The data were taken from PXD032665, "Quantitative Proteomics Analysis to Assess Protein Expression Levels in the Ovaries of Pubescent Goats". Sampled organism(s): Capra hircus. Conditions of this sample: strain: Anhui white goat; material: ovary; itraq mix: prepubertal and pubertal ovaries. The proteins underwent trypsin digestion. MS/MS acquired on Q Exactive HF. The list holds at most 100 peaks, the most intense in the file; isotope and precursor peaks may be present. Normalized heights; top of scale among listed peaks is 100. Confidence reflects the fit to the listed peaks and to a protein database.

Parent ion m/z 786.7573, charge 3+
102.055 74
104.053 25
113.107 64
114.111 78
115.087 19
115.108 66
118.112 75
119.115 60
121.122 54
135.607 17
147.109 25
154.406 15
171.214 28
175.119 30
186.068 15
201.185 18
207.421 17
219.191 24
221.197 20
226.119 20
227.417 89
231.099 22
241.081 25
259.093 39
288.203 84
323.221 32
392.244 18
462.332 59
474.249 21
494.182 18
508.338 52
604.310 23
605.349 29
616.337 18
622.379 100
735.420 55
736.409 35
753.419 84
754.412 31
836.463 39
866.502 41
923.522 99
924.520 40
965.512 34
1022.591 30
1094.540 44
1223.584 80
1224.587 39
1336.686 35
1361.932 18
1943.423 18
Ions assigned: no assignments
Top hit: unknown
Precursor neutral mass: 2357.250 Da